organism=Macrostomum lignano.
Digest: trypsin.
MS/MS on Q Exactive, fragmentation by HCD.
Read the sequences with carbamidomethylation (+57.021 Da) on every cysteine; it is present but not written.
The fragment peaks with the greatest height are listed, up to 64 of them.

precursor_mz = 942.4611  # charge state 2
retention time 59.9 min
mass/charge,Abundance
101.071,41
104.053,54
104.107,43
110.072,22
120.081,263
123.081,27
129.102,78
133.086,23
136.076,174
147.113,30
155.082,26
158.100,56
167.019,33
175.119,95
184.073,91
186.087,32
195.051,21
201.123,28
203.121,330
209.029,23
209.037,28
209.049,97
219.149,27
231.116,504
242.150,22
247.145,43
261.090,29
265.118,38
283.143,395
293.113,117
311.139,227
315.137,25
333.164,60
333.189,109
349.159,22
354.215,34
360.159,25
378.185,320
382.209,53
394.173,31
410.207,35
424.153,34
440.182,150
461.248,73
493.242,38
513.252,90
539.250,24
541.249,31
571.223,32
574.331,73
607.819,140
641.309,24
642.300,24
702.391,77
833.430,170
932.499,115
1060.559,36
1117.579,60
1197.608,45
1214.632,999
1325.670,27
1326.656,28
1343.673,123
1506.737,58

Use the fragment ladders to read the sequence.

The precursor ion (m/z 942.4611, charge 2+) has a neutral mass of 1882.908 Da.

y-ion series, C-terminus onward, starting at 19.018 (water plus a proton):
y1 175.119: +156.101 = R
y3 333.189: +158.070 = a gap that could be A + S, or G + T
y4 461.248: +128.059 = Q
y5 574.331: +113.083 = L/I
y6 702.391: +128.060 = Q
y7 833.430: +131.039 = M
y8 932.499: +99.069 = V
y9 1060.559: +128.060 = Q
y10 1117.579: +57.020 = G
y11 1214.632: +97.053 = P
y12 1343.673: +129.041 = E
y13 1506.737: +163.064 = Y
The last y ion falls 377.18 short of MH+, which corresponds to a gap of unknown composition

The b ladder begins at 1.007 (a proton) and is read from the N-terminus:
b2 231.116: +230.109 = a gap that could be E + T, or M + V
b3 378.185: +147.069 = F
b4 541.249: +163.064 = Y

That gives [230.109 Da]FYEPGQVMQLQ[158.070 Da]R; these steps do not settle the rest. Each L may be isoleucine.

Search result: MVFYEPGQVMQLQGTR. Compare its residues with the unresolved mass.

MV weighs 230.109, for the gap of 230.109.
GT weighs 158.069, for the gap of 158.070.
Whole peptide: calculated 1882.907 Da, measured 1882.908.

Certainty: 99%
Assigned peaks:
| m/z | ion |
|---|---|
| 175.12 | y1 |
| 333.19 | y3 |
| 461.25 | y4 |
| 574.33 | y5 |
| 702.39 | y6 |
| 833.43 | y7 |
| 932.50 | y8 |
| 1060.56 | y9 |
| 1117.58 | y10 |
| 1214.63 | y11 |
| 607.82 | y11++ |
| 1343.67 | y12 |
| 1506.74 | y13 |
| 231.12 | b2 |
| 378.19 | b3 |
| 541.25 | b4 |
| 1197.61 | y11-NH3 |
| 1325.67 | y12-H2O |
| 1326.66 | y12-NH3 |
| 203.12 | a2 |
| 513.25 | a4 |
| 155.08 | internal PG |
| 186.09 | internal GQ |
| 219.15 | internal VF-CO |
| 242.15 | internal QL |
| 247.15 | internal VF |
| 265.12 | internal YE-CO |
| 283.14 | internal FY-CO |
| 293.11 | internal YE |
| 311.14 | internal FY |
| 382.21 | internal PGQV |
| 410.21 | internal VFY |
| 440.18 | internal FYE |
| 539.25 | internal VFYE |
| 641.31 | internal PGQVMQ |
| 101.07 | immonium Q |
| 104.05 | immonium M |
| 120.08 | immonium F |
| 136.08 | immonium Y |